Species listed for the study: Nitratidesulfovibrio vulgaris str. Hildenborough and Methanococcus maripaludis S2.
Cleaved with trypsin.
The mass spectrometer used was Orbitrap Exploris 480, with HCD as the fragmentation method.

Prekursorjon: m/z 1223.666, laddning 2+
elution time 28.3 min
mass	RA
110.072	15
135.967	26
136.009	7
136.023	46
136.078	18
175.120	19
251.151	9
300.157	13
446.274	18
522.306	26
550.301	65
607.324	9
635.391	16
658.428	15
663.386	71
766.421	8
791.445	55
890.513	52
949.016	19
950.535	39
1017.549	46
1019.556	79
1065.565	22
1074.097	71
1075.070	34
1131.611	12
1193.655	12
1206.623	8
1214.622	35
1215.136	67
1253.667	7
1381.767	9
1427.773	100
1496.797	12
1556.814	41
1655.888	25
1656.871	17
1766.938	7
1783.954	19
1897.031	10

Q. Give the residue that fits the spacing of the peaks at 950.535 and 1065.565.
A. The gap is 115.030, which matches aspartate (D), residue mass 115.027.

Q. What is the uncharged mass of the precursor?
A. Neutral mass: 2445.317 Da; formula: (m/z − 1.00728) × 2.

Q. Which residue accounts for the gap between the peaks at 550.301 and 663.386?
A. Delta = 113.085; match: leucine or isoleucine (L/I) (residue mass 113.084).

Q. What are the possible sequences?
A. LADIHLQVEPHKDYELVSALR (99%)

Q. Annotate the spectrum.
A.
- y1, 175.120
- y4, 446.274
- y6, 658.428
- y8, 950.535
- y9, 1065.565
- y10, 1193.655
- y12, 1427.773
- y13, 1556.814
- y14, 1655.888
- y15, 1783.954
- y16, 1897.031
- y16++, 949.016
- y17++, 1017.549
- y18++, 1074.097
- y19++, 1131.611
- b3, 300.157
- b5, 550.301
- b6, 663.386
- b7, 791.445
- b8, 890.513
- b9, 1019.556
- b11, 1253.667
- b12, 1381.767
- b13, 1496.797
- a5, 522.306
- a6, 635.391
- int. IH, 251.151
- Imm-H, 110.072
- Imm-Y, 136.078

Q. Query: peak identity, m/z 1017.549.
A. m/z 1017.549 is labelled y17++, which refers to the last 17 residues (HLQVEPHKDYELVSALR), charge 2+.

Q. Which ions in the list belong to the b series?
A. b3, b5, b6, b7, b8, b9, b11, b12 and b13.

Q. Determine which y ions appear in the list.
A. y1, y4, y6, y8, y9, y10, y12, y13, y14, y15, y16, y17, y18 and y19.

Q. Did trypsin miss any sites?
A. 1, after K12.